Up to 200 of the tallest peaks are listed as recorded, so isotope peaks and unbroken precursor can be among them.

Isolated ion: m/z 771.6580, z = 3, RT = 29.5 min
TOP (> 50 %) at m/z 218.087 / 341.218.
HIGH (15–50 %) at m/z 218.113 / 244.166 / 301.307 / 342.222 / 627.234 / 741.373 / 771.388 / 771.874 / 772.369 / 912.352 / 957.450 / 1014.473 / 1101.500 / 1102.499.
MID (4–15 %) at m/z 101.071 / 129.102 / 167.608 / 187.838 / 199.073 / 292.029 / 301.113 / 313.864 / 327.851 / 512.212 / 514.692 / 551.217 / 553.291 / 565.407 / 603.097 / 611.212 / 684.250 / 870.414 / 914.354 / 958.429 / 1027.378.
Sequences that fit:
  TGSEHN[Deamidated]GPMDGQSGSETSPDPPK [95%]
PTMs: deamidation on N6
Molecular formula: C92H141N27O41S
Monoisotopic mass: 2311.9499 Da
Mass error: +1.0 ppm
Matched intensity: 58%
Neutral mass: 2311.952 Da
Order taken from the database: T1-H5, P8-M9, G11-Q12, T17-S18, P19-D20, P22-K23
Ion assignments:
* 101.071 = Imm-Q
* 129.102 = y1-H2O
* 218.113 = a3
* 244.166 = y2
* 301.113 = internal-DGQ
* 341.218 = y3
* 342.222 = y3+i
* 512.212 = b5
* 553.291 = y5
* 627.234 = b6
* 684.250 = b7
* 741.373 = y7
* 870.414 = y8
* 912.352 = b9
* 957.450 = y9
* 1014.473 = y10
* 1027.378 = b10
* 1101.500 = y11
* 1102.499 = y11+i

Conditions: Organism: Mus musculus. The sample: strain: C57BL/10J; extract: SDS lysate, MED FASP LysC and trypsin digest. Proteins were proteolysed with trypsin. For these measurements the instrument was Q Exactive HF and fragmentation was done by HCD.